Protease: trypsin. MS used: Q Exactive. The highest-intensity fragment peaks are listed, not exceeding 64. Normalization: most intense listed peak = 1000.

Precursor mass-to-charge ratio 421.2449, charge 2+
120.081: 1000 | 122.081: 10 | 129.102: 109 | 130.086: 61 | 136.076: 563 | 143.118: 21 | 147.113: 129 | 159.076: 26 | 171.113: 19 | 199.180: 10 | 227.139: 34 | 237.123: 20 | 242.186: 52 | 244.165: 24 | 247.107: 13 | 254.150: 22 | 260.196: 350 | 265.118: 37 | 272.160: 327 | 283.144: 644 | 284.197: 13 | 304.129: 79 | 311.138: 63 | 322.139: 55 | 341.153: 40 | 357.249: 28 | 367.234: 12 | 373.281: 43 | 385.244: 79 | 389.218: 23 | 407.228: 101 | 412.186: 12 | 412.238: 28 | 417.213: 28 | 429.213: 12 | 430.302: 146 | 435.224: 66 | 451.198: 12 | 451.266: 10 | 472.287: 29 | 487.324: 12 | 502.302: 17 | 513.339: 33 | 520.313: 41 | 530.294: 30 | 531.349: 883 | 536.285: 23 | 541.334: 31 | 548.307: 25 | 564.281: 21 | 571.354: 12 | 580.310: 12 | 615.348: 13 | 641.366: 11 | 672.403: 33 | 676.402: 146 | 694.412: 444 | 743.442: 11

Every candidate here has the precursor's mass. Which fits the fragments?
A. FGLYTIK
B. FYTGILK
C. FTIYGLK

Answer: B
Matched b and y ion counts: 3 for A, 8 for B and 3 for C.

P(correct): 99%
Peak annotations: 120.08: imm. F; 129.10: y1-H2O; 130.09: y1-NH3; 136.08: imm. Y; 143.12: internal-GI-CO; 147.11: y1; 159.08: internal-TG; 171.11: internal-GI; 237.12: internal-YT-CO; 242.19: y2-H2O; 247.11: internal-YT-H2O; 254.15: internal-TGI-H2O; 260.20: y2; 265.12: internal-YT; 272.16: internal-TGI; 283.14: a2; 284.20: internal-GIL; 304.13: internal-YTG-H2O; 311.14: b2; 322.14: internal-YTG; 373.28: y3; 385.24: internal-TGIL; 412.19: b3; 412.24: prec-H2O(2+); 430.30: y4; 435.22: internal-YTGI; 451.20: b4-H2O; 513.34: y5-H2O; 531.35: y5; 564.28: b5-H2O; 676.40: y6-H2O; 694.41: y6